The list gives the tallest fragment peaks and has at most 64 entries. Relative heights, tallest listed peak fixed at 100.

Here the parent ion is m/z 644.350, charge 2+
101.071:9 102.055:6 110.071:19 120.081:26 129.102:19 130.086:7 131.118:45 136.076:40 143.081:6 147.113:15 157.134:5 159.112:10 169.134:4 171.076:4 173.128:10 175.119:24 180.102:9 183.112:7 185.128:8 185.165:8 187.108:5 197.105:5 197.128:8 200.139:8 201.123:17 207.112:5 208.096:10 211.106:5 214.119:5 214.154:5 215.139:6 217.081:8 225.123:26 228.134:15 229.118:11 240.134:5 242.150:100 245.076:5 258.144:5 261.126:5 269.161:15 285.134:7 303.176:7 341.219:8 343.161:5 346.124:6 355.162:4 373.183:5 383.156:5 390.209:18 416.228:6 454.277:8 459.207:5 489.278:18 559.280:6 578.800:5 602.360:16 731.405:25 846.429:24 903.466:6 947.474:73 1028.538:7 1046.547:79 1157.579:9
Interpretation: LQVTDEIVSQR
How sure: near certain, 99%
Calculated monoisotopic mass: 1286.6830 Da | Backbone bonds with an ion: 9 of 10 | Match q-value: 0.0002 | Species: Drosophila melanogaster | Observed mass: 1286.685 Da | Order not shown by the fragments: L1-Q2
Ion assignments:
* 242.150 = b2
* 1046.547 = y9
* 947.474 = y8
* 225.123 = b2-NH3
* 731.405 = y6
* 846.429 = y7
* 175.119 = y1
* 489.278 = y4
* 390.209 = y3
* 201.123 = VT internal
* 602.360 = y5
* 228.134 = QV internal
* 159.112 = VS-CO internal
* 173.128 = VT-CO internal
* 101.071 = imm Q
* 1157.579 = y10-NH3
* 200.139 = QV-CO internal
* 217.081 = TD internal
* 341.219 = b3
* 183.112 = VT-H2O internal
* 303.176 = y2
* 1028.538 = y9-H2O
* 102.055 = imm E
* 346.124 = TDE internal
* 578.800 = y10-H2O++
* 459.207 = TDEI internal
* 214.154 = a2
* 373.183 = y3-NH3
* 245.076 = DE internal
* 187.108 = VS internal

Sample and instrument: The sample originates from Drosophila melanogaster. Digestion of the proteins employed trypsin. Acquired on Q Exactive with HCD.